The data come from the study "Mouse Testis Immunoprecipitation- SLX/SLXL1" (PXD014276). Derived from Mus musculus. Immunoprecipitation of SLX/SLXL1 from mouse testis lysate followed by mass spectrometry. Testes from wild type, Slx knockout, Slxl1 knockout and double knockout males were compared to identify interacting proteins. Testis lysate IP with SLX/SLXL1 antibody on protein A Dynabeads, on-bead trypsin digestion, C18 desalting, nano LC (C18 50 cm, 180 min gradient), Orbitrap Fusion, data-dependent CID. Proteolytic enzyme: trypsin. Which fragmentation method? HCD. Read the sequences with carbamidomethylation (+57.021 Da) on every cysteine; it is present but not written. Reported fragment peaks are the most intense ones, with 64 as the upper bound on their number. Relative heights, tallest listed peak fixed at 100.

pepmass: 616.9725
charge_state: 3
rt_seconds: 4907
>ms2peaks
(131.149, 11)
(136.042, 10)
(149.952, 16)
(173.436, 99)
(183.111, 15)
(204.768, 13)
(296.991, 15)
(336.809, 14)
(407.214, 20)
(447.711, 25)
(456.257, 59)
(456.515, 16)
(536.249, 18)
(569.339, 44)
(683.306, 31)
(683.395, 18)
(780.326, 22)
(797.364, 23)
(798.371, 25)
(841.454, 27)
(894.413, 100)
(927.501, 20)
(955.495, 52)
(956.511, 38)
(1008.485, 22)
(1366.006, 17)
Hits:
#1 RALDINTGNPNFETMR [99%]
Error: +0.5 ppm
Intensity explained: 48%
Bonds covered: 6 of 15
Protein: Kinesin-like protein KIF2B (Kif2b, Q8C0N1)
Residues: 174-189
Taxon: Mus musculus
Fragment matches: y7 = 894.41, b4 = 456.26, b9 = 955.50, b5 = 569.34, b8 = 841.45, y7^2 = 447.71, y6 = 797.36, a9 = 927.50, y4 = 536.25